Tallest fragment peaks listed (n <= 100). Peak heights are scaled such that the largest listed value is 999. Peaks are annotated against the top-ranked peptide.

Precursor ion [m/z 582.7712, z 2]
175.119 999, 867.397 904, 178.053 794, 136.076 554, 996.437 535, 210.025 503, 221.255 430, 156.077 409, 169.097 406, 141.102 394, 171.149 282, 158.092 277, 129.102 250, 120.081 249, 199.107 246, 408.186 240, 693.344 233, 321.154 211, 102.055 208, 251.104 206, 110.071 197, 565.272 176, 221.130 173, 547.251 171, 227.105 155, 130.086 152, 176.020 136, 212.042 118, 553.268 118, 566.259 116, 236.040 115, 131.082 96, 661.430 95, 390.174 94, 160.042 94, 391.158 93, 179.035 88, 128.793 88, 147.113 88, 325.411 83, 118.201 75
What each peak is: y1 +R (175.119), y5 (693.344), y6 +C[Propionamide] (867.397), y7 +E (996.437), y8++ +P (547.251), b2 +AP (169.097), y1-NH3 (158.092), a2 (141.102), imm. E (102.055), imm. F (120.081)
Candidates, best first: {"APEC[Propionamide]FEIER": "90%"}
Error: -0.2 ppm; Backbone bonds with an ion: 5 of 8; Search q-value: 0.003; Neutral mass: 1163.528 Da; Residues the ladder does not order: F5-E8

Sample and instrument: Proteins were proteolysed with trypsin. MS used: Orbitrap Fusion. Processing: isotope clusters collapsed and converted to charge 1; other peaks left as measured.